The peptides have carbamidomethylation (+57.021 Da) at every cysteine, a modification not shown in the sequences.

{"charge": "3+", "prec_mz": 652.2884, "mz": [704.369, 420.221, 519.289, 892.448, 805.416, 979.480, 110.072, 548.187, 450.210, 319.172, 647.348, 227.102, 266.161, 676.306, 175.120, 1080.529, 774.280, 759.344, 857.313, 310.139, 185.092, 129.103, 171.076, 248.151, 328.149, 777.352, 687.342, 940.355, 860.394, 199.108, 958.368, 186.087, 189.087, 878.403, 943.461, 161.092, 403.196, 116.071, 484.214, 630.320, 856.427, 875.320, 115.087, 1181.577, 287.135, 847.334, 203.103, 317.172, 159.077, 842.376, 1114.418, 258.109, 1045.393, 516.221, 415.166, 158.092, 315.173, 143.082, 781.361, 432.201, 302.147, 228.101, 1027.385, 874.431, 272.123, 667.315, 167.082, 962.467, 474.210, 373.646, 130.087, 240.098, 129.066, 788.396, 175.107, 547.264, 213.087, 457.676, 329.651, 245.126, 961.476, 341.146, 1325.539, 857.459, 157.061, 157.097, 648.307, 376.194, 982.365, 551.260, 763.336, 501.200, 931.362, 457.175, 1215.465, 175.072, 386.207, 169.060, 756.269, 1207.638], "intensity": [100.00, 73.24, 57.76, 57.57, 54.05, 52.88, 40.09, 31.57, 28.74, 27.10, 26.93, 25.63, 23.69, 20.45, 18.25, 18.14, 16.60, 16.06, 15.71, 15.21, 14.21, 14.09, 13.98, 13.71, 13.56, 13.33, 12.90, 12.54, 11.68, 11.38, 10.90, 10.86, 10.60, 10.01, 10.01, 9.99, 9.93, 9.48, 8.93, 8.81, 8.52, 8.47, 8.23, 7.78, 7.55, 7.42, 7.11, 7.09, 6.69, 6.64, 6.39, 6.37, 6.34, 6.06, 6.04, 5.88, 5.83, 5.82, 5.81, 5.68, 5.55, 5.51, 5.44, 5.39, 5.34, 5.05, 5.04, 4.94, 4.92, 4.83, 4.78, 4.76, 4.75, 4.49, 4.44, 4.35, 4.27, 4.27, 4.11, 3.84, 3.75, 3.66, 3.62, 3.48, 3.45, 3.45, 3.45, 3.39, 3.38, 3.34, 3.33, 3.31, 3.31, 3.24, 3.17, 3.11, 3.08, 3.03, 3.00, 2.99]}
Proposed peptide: LVPM[Oxidation]NAHEASSM[Oxidation]YSEEK (very low); or PEDESSTTAAEEKSSEEK via the M+1 peak (very low)
Measured neutral mass: 1953.843 Da
Assigned peaks (best match): 979.480 (b9+); 110.072 (Imm-H); 129.103 (y1-H2O+); 328.149 (y5++); 958.368 (y8-H2O+); 203.103 (y3++); 130.087 (y1-NH3+)

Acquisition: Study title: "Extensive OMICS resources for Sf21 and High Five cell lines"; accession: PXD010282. Organisms in this study: Spodoptera frugiperda and Trichoplusia ni. Sample details: strain: Sf21; material: cells; extract: tryptic peptides, high pH reversed-phase prefractionated; method: MaxQuant Andromeda peak list, HCD FTMS. Proteins were digested with trypsin. Fragment peaks have been charge-reduced to 1+ wherever their charge could be determined.